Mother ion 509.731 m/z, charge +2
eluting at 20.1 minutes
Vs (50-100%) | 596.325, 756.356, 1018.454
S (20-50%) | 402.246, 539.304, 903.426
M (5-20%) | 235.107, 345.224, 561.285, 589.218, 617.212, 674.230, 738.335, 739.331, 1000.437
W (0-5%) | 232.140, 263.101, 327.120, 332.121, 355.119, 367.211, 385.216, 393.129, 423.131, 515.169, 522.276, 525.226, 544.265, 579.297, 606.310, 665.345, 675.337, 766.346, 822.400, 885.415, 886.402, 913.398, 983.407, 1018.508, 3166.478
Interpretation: DFC(cam)GHGLGR
Probability correct: 99%
Modified residues: carbamidomethylation on C3
Theoretical neutral mass: 1017.4450 Da
Intensity explained: 85%
Bond coverage: 7 of 8
Protein match: Methionine aminopeptidase (map, A0A0H3C9X3)
Precursor neutral mass: 1017.447 Da
Fragment matches:
y2 232.14
y3 345.22
y4 402.25
y5 539.30
y6 596.33
y7 756.36
y8 903.43
b2 263.10
b3 423.13
b5 617.21
b6 674.23
y4-NH3 385.22
y5-NH3 522.28
y6-NH3 579.30
y7-NH3 739.33
y8-NH3 886.40
a2 235.11
a5 589.22
precursor 1018.45
internal-C(cam)GH 355.12

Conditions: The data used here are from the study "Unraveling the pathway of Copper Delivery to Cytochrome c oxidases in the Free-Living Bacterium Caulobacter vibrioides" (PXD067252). The material is from Caulobacter vibrioides NA1000. Sample details: strain: NA1000; material: whole cells. Proteolysis: trypsin. Tandem mass spectra were obtained on timsTOF Pro.